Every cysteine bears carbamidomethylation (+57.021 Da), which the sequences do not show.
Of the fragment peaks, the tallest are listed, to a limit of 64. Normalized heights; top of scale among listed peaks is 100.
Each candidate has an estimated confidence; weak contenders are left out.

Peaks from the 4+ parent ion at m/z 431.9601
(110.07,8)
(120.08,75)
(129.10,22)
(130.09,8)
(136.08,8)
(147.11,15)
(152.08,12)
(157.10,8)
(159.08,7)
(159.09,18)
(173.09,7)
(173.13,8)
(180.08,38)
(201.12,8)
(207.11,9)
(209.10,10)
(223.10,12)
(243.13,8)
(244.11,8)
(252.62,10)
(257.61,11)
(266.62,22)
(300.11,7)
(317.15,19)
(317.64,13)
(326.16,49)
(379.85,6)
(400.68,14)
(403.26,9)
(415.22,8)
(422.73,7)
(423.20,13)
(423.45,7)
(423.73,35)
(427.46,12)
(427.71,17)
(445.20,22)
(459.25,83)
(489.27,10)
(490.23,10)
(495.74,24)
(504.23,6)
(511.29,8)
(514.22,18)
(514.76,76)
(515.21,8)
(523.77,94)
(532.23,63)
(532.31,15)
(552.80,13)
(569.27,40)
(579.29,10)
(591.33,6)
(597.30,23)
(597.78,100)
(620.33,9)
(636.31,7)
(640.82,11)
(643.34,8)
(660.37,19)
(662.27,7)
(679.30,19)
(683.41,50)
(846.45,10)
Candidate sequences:
* CRQSFEAWQEKQK: 99%
Error: +0.7 ppm; Explained intensity: 57%; Order taken from the database: C1-Q3, K11-Q12
Fragment assignments:
m/z 120.08: immonium F
m/z 129.10: y_1-H2O
m/z 130.09: y_1-NH3
m/z 147.11: y_1
m/z 159.09: immonium W
m/z 223.10: b_3++
m/z 257.61: b_4-H2O++
m/z 266.62: b_4++
m/z 300.11: b_2-NH3
m/z 403.26: y_3
m/z 415.22: y_6-NH3++
m/z 423.73: y_6++
m/z 427.46: precursor-H2O++++
m/z 427.71: precursor-NH3++++
m/z 445.20: b_3
m/z 459.25: y_7++
m/z 504.23: a_4
m/z 514.22: b_4-H2O
m/z 514.76: y_8-H2O++
m/z 515.21: b_4-NH3
m/z 523.77: y_8++
m/z 532.23: b_4
m/z 532.31: y_4
m/z 597.30: y_9++
m/z 640.82: y_10++
m/z 643.34: y_5-NH3
m/z 660.37: y_5
m/z 662.27: b_5-NH3
m/z 679.30: b_5
m/z 846.45: y_6

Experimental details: Fragmentation was carried out by HCD. These are synthetic peptides, not a digest.